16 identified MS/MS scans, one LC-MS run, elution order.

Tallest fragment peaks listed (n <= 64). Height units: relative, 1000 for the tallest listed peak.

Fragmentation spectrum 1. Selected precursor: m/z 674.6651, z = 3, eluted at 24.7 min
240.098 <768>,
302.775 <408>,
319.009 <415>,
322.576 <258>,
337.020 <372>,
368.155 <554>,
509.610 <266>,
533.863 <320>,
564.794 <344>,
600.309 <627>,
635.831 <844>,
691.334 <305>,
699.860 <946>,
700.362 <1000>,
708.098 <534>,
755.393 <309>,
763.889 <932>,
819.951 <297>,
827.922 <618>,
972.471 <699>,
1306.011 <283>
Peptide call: (-17.03)-QQQQQQAARPQTSQQGAR 0.90
Modifications: cyclisation to pyroglutamate on the N-terminus | Backbone bonds with an ion: 7 of 17 | Organism: Chlamydomonas reinhardtii | Order not fixed by the main ion series: Q1-Q2, R9-R18
Peak annotations:
* 564.794 = y10(2+)
* 600.309 = y11(2+)
* 635.831 = y12(2+)
* 699.860 = y13(2+)
* 763.889 = y14(2+)
* 827.922 = y15(2+)
* 240.098 = b2
* 368.155 = b3
* 700.362 = y13(2+) 13C

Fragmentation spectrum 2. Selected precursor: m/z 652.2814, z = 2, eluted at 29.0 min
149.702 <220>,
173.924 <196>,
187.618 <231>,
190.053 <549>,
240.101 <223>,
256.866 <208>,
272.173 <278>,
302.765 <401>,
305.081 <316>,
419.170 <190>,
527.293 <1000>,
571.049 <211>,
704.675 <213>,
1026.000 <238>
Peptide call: (+42.01)-M(+15.99)DSEQQPASPR 0.90
Modifications: acetylation on the N-terminus and oxidation on M1 | Backbone bonds with an ion: 4 of 10 | Organism: Chlamydomonas reinhardtii | Order not fixed by the main ion series: S3-Q6, P7-S9, P10-R11
Peak annotations:
* 272.173 = y2
* 527.293 = y5
* 190.053 = b1
* 305.081 = b2

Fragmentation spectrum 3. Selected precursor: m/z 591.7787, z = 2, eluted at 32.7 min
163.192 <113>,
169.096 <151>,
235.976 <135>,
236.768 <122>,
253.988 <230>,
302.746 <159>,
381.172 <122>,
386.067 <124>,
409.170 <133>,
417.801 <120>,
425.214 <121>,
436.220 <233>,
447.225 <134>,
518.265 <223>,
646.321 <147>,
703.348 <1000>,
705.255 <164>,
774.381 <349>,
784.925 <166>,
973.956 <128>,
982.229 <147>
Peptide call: (-17.03)-QEAPAGGAAASGGR 0.90
Modifications: cyclisation to pyroglutamate on the N-terminus | Backbone bonds with an ion: 6 of 13 | Organism: Chlamydomonas reinhardtii | Order not fixed by the main ion series: Q1-A3, G7-A8, A10-R14
Peak annotations:
* 447.225 = y5
* 518.265 = y6
* 646.321 = y8
* 703.348 = y9
* 774.381 = y10
* 436.220 = y11(2+)
* 409.170 = b4
* 381.172 = a4
* 169.096 = AP internal
* 425.214 = PAGGAA internal

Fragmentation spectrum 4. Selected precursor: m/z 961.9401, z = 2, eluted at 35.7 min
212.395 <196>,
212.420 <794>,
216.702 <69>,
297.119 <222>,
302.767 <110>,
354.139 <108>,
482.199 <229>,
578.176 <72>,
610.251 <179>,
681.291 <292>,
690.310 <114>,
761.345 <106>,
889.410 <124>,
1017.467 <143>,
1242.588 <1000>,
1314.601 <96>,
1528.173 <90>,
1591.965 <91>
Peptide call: (-17.03)-QGQGQQAPGAGAGAAGSGEQGR 0.90
Modifications: cyclisation to pyroglutamate on the N-terminus | Backbone bonds with an ion: 9 of 21 | Organism: Chlamydomonas reinhardtii | Order not fixed by the main ion series: Q1-Q3, P8-A10, G11-A12, G13-A14, G16-R22
Peak annotations:
* 690.310 = y7
* 761.345 = y8
* 889.410 = y10
* 1017.467 = y12
* 1242.588 = y15
* 297.119 = b3
* 354.139 = b4
* 482.199 = b5
* 610.251 = b6
* 681.291 = b7

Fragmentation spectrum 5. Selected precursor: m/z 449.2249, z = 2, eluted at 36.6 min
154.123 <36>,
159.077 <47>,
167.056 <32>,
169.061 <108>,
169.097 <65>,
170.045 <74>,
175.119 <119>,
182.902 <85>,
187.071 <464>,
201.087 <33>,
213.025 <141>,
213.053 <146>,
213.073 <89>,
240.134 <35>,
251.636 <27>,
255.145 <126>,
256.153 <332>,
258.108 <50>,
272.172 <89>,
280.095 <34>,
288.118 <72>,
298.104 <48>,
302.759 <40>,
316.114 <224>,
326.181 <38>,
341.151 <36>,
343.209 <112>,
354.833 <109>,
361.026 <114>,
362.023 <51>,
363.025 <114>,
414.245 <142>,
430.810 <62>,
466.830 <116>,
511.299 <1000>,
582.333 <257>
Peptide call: (+42.01)-SGEAPAAPR 0.99
Modifications: acetylation on the N-terminus | Backbone bonds with an ion: 7 of 8 | Organism: Chlamydomonas reinhardtii | Order not fixed by the main ion series: S1-G2
Peak annotations:
* 175.119 = y1
* 272.172 = y2
* 343.209 = y3
* 414.245 = y4
* 511.299 = y5
* 256.153 = y5(2+)
* 582.333 = y6
* 187.071 = b2
* 316.114 = b3
* 255.145 = y2-NH3
* 326.181 = y3-NH3
* 169.061 = b2-H2O
* 298.104 = b3-H2O
* 159.077 = a2
* 288.118 = a3
* 169.097 = AP internal
* 201.087 = EA internal
* 240.134 = APA internal
* 258.108 = GEA internal

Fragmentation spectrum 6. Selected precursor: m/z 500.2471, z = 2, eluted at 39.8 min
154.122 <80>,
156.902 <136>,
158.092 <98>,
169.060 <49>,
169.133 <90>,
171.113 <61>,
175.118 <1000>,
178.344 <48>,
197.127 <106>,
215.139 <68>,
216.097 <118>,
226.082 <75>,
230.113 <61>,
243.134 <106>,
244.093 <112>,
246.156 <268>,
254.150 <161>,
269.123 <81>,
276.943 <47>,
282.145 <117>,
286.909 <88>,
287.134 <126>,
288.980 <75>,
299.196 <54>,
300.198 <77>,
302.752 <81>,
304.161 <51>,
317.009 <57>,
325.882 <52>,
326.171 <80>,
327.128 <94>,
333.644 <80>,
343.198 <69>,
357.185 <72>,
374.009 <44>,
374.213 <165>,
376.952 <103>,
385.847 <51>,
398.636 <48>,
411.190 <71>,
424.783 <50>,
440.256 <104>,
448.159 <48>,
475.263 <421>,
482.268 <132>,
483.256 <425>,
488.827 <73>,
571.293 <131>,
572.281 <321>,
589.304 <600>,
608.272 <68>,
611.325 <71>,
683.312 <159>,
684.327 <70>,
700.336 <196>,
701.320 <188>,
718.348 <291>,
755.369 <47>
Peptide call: (-17.03)-QGLENTQAR 0.99
Modifications: cyclisation to pyroglutamate on the N-terminus | Backbone bonds with an ion: 7 of 8 | Organism: Chlamydomonas reinhardtii | Order not fixed by the main ion series: Q1-G2
Peak annotations:
* 175.118 = y1
* 246.156 = y2
* 374.213 = y3
* 475.263 = y4
* 589.304 = y5
* 718.348 = y6
* 169.060 = b2
* 282.145 = b3
* 411.190 = b4
* 158.092 = y1-NH3
* 357.185 = y3-NH3
* 571.293 = y5-H2O
* 572.281 = y5-NH3
* 700.336 = y6-H2O
* 701.320 = y6-NH3
* 608.272 = b6-H2O
* 254.150 = a3
* 171.113 = GL internal
* 215.139 = LE-CO internal
* 216.097 = NT internal
* 226.082 = EN-H2O internal
* 230.113 = TQ internal
* 243.134 = LE internal
* 244.093 = EN internal

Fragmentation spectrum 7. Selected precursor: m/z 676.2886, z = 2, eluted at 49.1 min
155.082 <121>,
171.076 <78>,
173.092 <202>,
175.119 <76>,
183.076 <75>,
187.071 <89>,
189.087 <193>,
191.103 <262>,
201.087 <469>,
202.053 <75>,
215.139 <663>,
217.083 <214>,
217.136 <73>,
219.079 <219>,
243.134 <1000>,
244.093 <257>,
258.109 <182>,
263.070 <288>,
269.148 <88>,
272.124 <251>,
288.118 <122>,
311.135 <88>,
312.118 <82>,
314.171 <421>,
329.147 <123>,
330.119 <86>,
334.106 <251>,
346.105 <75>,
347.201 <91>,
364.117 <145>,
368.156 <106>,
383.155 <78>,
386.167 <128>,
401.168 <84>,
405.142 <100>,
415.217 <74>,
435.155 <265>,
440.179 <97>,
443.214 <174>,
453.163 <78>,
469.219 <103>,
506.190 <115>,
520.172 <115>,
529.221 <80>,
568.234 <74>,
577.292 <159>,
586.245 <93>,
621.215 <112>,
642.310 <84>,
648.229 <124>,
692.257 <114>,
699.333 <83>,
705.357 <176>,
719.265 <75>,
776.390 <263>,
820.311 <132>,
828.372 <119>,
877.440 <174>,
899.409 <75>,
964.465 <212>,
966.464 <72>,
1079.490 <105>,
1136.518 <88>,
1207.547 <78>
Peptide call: LEAEAGAGEAM(+15.99)DTA 0.99
Modifications: oxidation on M11 | Backbone bonds with an ion: 8 of 13 | Organism: Chlamydomonas reinhardtii | Order not fixed by the main ion series: L1-E2, A5-A7, M11-D12, T13-A14
Peak annotations:
* 191.103 = y2
* 453.163 = y4
* 243.134 = b2
* 314.171 = b3
* 443.214 = b4
* 642.310 = b7
* 699.333 = b8
* 828.372 = b9
* 899.409 = b10
* 173.092 = y2-H2O
* 288.118 = y3-H2O
* 435.155 = y4-H2O
* 506.190 = y5-H2O
* 692.257 = y7-H2O
* 820.311 = y9-H2O
* 215.139 = a2
* 415.217 = a4
* 258.109 = EAG internal
* 272.124 = AEA internal
* 329.147 = AEAG internal
* 334.106 = AM(+15.99)D internal
* 346.105 = M(+15.99)DT-H2O internal
* 364.117 = M(+15.99)DT internal
* 401.168 = EAEA internal
* 405.142 = GEAM(+15.99) internal

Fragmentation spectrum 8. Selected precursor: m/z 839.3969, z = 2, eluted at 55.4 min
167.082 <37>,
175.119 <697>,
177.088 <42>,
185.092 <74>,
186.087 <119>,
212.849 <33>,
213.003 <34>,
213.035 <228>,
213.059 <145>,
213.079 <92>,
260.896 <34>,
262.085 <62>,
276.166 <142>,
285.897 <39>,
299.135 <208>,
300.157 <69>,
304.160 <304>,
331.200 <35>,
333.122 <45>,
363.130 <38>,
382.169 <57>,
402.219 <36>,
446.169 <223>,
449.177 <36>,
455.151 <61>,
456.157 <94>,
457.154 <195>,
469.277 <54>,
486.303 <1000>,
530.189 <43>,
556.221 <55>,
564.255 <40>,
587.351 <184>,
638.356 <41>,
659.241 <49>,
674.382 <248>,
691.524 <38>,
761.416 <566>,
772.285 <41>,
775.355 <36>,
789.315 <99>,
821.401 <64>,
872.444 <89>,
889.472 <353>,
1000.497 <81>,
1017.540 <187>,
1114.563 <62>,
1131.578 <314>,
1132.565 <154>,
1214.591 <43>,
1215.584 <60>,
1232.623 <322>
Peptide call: (+42.01)-AANM(+15.99)TNQQSSTPLTR 0.99
Modifications: acetylation on the N-terminus and oxidation on M4 | Backbone bonds with an ion: 12 of 14 | Organism: Chlamydomonas reinhardtii | Order not fixed by the main ion series: A1-A2, P12-L13
Peak annotations:
* 175.119 = y1
* 276.166 = y2
* 486.303 = y4
* 587.351 = y5
* 674.382 = y6
* 761.416 = y7
* 889.472 = y8
* 1017.540 = y9
* 1131.578 = y10
* 1232.623 = y11
* 185.092 = b2
* 299.135 = b3
* 446.169 = b4
* 789.315 = b7
* 469.277 = y4-NH3
* 872.444 = y8-NH3
* 1000.497 = y9-NH3
* 1215.584 = y11-NH3
* 167.082 = b2-H2O
* 382.169 = b4-CH4SO
* 530.189 = b5-NH3
* 186.087 = AN internal
* 262.085 = NM(+15.99) internal
* 333.122 = ANM(+15.99) internal
* 363.130 = NM(+15.99)T internal

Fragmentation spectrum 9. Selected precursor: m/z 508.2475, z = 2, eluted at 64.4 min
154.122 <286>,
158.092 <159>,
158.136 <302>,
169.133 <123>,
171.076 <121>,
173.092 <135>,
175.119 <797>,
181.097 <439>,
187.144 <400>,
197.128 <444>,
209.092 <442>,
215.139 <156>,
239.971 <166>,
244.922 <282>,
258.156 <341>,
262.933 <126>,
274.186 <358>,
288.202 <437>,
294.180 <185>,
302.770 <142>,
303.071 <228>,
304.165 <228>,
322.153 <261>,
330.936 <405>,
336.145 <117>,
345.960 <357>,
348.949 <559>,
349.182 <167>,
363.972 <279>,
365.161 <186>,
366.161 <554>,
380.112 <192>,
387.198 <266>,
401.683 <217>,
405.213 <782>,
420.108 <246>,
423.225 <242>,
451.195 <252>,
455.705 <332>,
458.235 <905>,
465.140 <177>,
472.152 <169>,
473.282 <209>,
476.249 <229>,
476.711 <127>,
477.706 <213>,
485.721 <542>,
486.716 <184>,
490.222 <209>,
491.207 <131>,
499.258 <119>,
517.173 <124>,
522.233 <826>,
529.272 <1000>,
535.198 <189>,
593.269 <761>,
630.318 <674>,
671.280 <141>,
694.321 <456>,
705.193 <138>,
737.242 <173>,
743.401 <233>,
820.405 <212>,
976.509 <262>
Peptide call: (-17.03)-QPLTAAEM(+15.99)R 0.99
Modifications: cyclisation to pyroglutamate on the N-terminus and oxidation on M8 | Backbone bonds with an ion: 7 of 8 | Organism: Chlamydomonas reinhardtii | Order not fixed by the main ion series: Q1-P2
Peak annotations:
* 175.119 = y1
* 322.153 = y2
* 451.195 = y3
* 522.233 = y4
* 593.269 = y5
* 694.321 = y6
* 209.092 = b2
* 423.225 = b4
* 158.092 = y1-NH3
* 258.156 = y2-CH4SO
* 387.198 = y3-CH4SO
* 458.235 = y4-CH4SO
* 529.272 = y5-CH4SO
* 630.318 = y6-CH4SO
* 743.401 = y7-CH4SO
* 304.165 = b3-H2O
* 405.213 = b4-H2O
* 476.249 = b5-H2O
* 181.097 = a2
* 294.180 = a3

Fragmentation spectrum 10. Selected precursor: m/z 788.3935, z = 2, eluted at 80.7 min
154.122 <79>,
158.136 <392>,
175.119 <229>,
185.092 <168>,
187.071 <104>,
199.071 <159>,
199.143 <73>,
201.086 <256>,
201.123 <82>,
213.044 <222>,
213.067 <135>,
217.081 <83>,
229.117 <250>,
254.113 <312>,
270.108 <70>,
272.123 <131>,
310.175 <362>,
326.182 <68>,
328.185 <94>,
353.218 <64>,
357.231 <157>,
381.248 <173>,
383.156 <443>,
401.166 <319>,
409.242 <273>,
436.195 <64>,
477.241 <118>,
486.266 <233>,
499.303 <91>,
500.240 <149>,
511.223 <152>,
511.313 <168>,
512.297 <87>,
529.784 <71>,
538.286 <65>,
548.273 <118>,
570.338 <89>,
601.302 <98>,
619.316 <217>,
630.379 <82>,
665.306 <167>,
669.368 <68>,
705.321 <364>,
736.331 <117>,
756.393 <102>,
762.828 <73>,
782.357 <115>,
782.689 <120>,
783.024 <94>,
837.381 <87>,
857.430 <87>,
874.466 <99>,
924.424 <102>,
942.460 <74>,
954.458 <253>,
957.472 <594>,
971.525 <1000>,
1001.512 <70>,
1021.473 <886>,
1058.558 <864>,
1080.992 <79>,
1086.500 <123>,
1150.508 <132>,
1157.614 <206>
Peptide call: QVVVEPSTAGTAGM(+15.99)GR 0.99
Modifications: oxidation on M14 | Backbone bonds with an ion: 8 of 15 | Organism: Chlamydomonas reinhardtii | Order not fixed by the main ion series: Q1-V4, G10-A12, G13-G15
Peak annotations:
* 175.119 = y1
* 436.195 = y4
* 665.306 = y7
* 736.331 = y8
* 837.381 = y9
* 924.424 = y10
* 1021.473 = y11
* 1150.508 = y12
* 601.302 = y7-CH4SO
* 957.472 = y11-CH4SO
* 310.175 = b3-NH3
* 409.242 = b4-NH3
* 538.286 = b5-NH3
* 756.393 = parent-CH4SO(2+)
* 328.185 = VVE internal

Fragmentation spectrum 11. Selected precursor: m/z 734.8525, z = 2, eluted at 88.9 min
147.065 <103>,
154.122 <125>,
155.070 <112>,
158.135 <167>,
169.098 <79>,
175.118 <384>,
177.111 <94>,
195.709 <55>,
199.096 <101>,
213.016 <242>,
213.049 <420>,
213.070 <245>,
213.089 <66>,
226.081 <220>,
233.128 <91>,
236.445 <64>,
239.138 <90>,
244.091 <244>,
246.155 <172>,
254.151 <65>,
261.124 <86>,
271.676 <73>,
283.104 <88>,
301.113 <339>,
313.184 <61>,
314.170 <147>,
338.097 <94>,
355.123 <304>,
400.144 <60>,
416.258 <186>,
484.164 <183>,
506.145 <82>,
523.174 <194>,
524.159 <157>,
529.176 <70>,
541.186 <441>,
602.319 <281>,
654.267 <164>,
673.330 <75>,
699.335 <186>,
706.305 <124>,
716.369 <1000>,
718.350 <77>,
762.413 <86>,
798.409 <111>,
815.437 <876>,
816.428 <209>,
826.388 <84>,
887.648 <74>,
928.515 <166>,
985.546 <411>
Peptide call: (-17.03)-QENEGLVNGEGIAR 0.99
Modifications: cyclisation to pyroglutamate on the N-terminus | Backbone bonds with an ion: 9 of 13 | Organism: Chlamydomonas reinhardtii | Order not fixed by the main ion series: Q1-N3, G9-E10, G11-I12
Peak annotations:
* 175.118 = y1
* 246.155 = y2
* 416.258 = y4
* 602.319 = y6
* 716.369 = y7
* 815.437 = y8
* 928.515 = y9
* 985.546 = y10
* 355.123 = b3
* 484.164 = b4
* 541.186 = b5
* 654.267 = b6
* 699.335 = y7-NH3
* 798.409 = y8-NH3
* 338.097 = b3-NH3
* 523.174 = b5-H2O
* 524.159 = b5-NH3
* 213.089 = a2
* 226.081 = EN-H2O internal
* 244.091 = EN internal
* 283.104 = NEG-H2O internal
* 301.113 = NEG internal

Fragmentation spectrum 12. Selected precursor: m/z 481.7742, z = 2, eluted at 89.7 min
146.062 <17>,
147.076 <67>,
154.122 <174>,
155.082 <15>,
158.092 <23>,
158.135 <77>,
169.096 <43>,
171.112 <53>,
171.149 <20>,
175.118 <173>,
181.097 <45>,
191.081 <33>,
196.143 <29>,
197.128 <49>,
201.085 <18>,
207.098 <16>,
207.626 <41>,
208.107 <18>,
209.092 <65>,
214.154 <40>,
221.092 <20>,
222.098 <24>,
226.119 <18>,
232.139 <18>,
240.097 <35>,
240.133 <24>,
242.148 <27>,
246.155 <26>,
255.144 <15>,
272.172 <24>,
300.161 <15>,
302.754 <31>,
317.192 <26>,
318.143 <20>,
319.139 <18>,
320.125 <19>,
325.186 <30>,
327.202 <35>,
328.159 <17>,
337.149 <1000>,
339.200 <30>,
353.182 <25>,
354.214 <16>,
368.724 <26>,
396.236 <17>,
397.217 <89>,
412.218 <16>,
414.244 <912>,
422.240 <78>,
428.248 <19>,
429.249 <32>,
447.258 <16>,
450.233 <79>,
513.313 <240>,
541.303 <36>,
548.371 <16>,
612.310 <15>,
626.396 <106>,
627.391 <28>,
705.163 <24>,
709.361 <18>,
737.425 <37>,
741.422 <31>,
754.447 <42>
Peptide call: (-17.03)-QPQLVPAAR 0.99
Modifications: cyclisation to pyroglutamate on the N-terminus | Backbone bonds with an ion: 7 of 8 | Organism: Chlamydomonas reinhardtii | Order not fixed by the main ion series: Q1-P2
Peak annotations:
* 175.118 = y1
* 246.155 = y2
* 317.192 = y3
* 414.244 = y4
* 207.626 = y4(2+)
* 513.313 = y5
* 626.396 = y6
* 754.447 = y7
* 209.092 = b2
* 337.149 = b3
* 450.233 = b4
* 158.092 = y1-NH3
* 396.236 = y4-H2O
* 397.217 = y4-NH3
* 737.425 = y7-NH3
* 191.081 = b2-H2O
* 319.139 = b3-H2O
* 320.125 = b3-NH3
* 181.097 = a2
* 422.240 = a4
* 169.096 = PA internal
* 197.128 = VP internal
* 214.154 = QL-CO internal
* 226.119 = PQ internal
* 240.133 = PAA internal
* 242.148 = QL internal
* 339.200 = PQL internal

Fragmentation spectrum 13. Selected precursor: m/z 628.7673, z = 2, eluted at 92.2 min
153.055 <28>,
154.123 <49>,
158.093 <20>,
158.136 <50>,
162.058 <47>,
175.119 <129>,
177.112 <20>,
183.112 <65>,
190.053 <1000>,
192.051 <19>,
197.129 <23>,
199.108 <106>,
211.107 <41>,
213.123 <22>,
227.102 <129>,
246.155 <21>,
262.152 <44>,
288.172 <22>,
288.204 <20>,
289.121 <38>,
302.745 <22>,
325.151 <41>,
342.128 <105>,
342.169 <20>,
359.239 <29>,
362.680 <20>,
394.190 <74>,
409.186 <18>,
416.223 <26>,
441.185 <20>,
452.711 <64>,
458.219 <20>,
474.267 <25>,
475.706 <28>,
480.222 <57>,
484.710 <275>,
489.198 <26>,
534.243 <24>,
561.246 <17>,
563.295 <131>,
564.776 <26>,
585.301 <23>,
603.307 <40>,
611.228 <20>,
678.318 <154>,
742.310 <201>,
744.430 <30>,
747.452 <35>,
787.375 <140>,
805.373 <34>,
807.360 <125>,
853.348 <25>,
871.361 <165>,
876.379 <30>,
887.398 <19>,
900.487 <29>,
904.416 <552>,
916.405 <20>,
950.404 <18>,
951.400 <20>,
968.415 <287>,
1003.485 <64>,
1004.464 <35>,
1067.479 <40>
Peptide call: (+42.01)-M(+15.99)VPEDFAM(+15.99)SR 0.99
Modifications: acetylation on the N-terminus, oxidation on M1 and oxidation on M8 | Backbone bonds with an ion: 8 of 9 | Organism: Chlamydomonas reinhardtii | Order not fixed by the main ion series: D5-F6
Peak annotations:
* 175.119 = y1
* 262.152 = y2
* 409.186 = y3
* 480.222 = y4
* 742.310 = y6
* 871.361 = y7
* 968.415 = y8
* 484.710 = y8(2+)
* 1067.479 = y9
* 534.243 = y9(2+)
* 190.053 = b1
* 289.121 = b2
* 158.093 = y1-NH3
* 416.223 = y4-CH4SO
* 563.295 = y5-CH4SO
* 678.318 = y6-CH4SO
* 807.360 = y7-CH4SO
* 853.348 = y7-H2O
* 904.416 = y8-CH4SO
* 950.404 = y8-H2O
* 452.711 = y8-CH4SO(2+)
* 475.706 = y8-H2O(2+)
* 1003.485 = y9-CH4SO
* 162.058 = a1
* 197.129 = VP internal
* 199.108 = PE-CO internal
* 227.102 = PE internal
* 342.128 = PED internal
* 489.198 = PEDF internal
* 951.400 = y8-H2O 13C

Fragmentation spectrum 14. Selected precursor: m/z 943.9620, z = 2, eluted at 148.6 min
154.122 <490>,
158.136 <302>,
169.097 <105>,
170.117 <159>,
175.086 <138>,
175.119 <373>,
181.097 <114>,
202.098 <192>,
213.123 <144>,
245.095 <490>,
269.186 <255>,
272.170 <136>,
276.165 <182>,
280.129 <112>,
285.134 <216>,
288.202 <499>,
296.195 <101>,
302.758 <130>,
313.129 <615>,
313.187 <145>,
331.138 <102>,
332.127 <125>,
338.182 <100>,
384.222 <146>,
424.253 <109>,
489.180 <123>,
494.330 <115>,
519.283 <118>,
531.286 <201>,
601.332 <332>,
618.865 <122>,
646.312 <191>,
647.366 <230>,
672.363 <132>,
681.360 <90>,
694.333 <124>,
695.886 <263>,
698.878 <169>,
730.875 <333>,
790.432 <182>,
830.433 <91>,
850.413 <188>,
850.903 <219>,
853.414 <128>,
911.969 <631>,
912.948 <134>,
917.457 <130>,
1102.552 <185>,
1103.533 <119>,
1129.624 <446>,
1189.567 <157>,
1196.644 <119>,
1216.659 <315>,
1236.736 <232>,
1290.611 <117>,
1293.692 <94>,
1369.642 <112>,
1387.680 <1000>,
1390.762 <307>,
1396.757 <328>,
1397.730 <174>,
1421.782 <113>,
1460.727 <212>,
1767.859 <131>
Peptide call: (-17.03)-QAPM(+15.99)PM(+15.99)SPLESLASSAVR 0.90
Modifications: cyclisation to pyroglutamate on the N-terminus, oxidation on M4 and oxidation on M6 | Backbone bonds with an ion: 7 of 17 | Organism: Chlamydomonas reinhardtii | Order not fixed by the main ion series: Q1-P3, P5-M6, P8-E10, S11-A13, S14-V17
Peak annotations:
* 175.119 = y1
* 519.283 = y5
* 790.432 = y8
* 1129.624 = y11
* 1216.659 = y12
* 1460.727 = y14
* 730.875 = y14(2+)
* 280.129 = b3
* 698.878 = y14-CH4SO(2+)

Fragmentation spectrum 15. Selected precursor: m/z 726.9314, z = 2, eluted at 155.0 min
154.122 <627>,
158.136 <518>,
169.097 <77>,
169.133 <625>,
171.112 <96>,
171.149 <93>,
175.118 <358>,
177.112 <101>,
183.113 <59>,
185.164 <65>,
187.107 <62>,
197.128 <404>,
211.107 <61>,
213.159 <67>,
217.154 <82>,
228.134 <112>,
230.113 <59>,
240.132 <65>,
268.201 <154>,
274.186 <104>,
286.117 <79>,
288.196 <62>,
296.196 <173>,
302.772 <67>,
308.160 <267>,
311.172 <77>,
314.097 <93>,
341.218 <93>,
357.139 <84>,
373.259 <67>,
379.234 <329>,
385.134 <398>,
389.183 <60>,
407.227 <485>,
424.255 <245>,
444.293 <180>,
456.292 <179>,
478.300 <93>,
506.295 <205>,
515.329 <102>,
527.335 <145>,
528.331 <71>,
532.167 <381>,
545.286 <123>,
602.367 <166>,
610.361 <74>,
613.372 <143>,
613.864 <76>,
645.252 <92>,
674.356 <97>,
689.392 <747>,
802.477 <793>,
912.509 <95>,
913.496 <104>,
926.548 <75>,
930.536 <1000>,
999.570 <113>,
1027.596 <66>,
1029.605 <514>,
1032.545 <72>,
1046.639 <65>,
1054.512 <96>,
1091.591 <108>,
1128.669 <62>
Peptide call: QVPVVQLSSAGIVR 0.99
Modifications: none | Backbone bonds with an ion: 11 of 13 | Organism: Chlamydomonas reinhardtii | Order not fixed by the main ion series: Q1-V2, G11-I12
Peak annotations:
* 175.118 = y1
* 274.186 = y2
* 444.293 = y4
* 515.329 = y5
* 602.367 = y6
* 689.392 = y7
* 802.477 = y8
* 930.536 = y9
* 1029.605 = y10
* 1128.669 = y11
* 613.372 = y12(2+)
* 228.134 = b2
* 424.255 = b4
* 211.107 = b2-NH3
* 308.160 = b3-NH3
* 407.227 = b4-NH3
* 506.295 = b5-NH3
* 169.133 = VP-CO internal
* 171.112 = GI internal
* 185.164 = IV-CO internal
* 197.128 = VP internal
* 213.159 = IV internal
* 296.196 = VPV internal
* 341.218 = VQL internal

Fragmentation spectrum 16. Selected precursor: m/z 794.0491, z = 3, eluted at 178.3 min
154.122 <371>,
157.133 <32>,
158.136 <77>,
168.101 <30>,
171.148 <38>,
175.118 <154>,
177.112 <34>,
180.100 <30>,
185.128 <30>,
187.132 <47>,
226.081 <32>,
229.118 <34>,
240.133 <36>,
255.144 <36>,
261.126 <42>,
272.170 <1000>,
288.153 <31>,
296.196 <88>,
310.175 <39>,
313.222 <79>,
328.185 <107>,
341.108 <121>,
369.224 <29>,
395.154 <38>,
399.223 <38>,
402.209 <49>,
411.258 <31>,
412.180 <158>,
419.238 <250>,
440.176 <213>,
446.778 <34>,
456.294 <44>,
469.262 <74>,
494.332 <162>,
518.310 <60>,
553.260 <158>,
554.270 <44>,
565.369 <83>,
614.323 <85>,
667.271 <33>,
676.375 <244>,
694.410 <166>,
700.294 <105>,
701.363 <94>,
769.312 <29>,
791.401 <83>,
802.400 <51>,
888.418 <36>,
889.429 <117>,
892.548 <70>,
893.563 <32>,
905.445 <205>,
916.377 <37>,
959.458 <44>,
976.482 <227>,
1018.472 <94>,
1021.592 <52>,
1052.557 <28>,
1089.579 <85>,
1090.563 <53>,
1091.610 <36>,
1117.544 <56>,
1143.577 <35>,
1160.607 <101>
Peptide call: QNDVLMSFDGIAIANDGTVPFR 0.85
Modifications: none | Backbone bonds with an ion: 8 of 21 | Organism: Chlamydomonas reinhardtii | Order not fixed by the main ion series: Q1-I11, A12-I13, G17-T18, P20-F21
Peak annotations:
* 175.118 = y1
* 419.238 = y3
* 518.310 = y4
* 676.375 = y6
* 791.401 = y7
* 905.445 = y8
* 976.482 = y9
* 1160.607 = y11
* 402.209 = y3-NH3
* 888.418 = y8-NH3
* 959.458 = y9-NH3
* 1143.577 = y11-NH3
* 1117.544 = y21-H2O(2+)
* 226.081 = b2-NH3
* 341.108 = b3-NH3
* 440.176 = b4-NH3
* 553.260 = b5-NH3
* 328.185 = DVL internal

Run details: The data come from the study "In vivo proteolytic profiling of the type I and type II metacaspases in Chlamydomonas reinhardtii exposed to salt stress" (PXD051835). The specimen is from Chlamydomonas reinhardtii. Cell lysis, protein N-termini and lysines butyrylated with light (wild type) or heavy 13C4 (mutant) NHS-butyrate, 1:1 mixing, ArgC-like trypsin digestion, SCX N-terminal peptide enrichment, methionine oxidation; nanoLC C18, Q Exactive HF DDA top-8. Sample conditions: material: cells; extract: N-terminal peptides enriched by strong cation exchange; mix: wild type (light label) and metacaspase mutant (heavy label). Proteins were proteolysed with trypsin. Which instrument and fragmentation? Q Exactive HF and HCD.